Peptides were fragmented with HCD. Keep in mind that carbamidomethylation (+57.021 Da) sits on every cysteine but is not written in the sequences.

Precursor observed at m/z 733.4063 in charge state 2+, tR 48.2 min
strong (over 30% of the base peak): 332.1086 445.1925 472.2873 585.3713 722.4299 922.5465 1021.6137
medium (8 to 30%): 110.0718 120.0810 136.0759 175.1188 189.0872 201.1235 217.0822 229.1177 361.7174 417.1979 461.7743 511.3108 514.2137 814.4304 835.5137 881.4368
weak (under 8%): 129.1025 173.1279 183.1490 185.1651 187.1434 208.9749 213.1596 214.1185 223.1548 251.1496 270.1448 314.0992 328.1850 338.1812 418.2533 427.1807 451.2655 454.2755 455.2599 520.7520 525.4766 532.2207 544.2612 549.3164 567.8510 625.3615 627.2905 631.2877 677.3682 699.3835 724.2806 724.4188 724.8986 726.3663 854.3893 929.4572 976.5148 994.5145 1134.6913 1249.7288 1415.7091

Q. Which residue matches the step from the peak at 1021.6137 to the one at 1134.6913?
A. Spacing 113.0776 -> leucine or isoleucine (L/I), residue mass 113.0841.

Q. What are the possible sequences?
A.
- SEDLVSIHLPLSR - very strong

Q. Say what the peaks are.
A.
175.1188  y1
472.2873  y4
585.3713  y5
722.4299  y6
361.7174  y6++
835.5137  y7
922.5465  y8
461.7743  y8++
1021.6137  y9
511.3108  y9++
1134.6913  y10
567.8510  y10++
1249.7288  y11
625.3615  y11++
217.0822  b2
332.1086  b3
445.1925  b4
544.2612  b5
631.2877  b6
881.4368  b8
994.5145  b9
454.2755  y4-H2O
455.2599  y4-NH3
314.0992  b3-H2O
427.1807  b4-H2O
726.3663  b7-H2O
976.5148  b9-H2O
189.0872  a2
417.1979  a4
173.1279  internal SI-CO
185.1651  internal LV-CO
201.1235  internal SI
213.1596  internal LV
223.1548  internal IH-CO
229.1177  internal DL
251.1496  internal IH
328.1850  internal DLV
338.1812  internal SIH
451.2655  internal SIHL
110.0718  immonium H

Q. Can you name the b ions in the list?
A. b2, b3, b4, b5, b6, b8 and b9.

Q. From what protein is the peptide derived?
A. E3 ubiquitin-protein ligase UBR1 (UBR1, Q8IWV7), residues 601 to 613.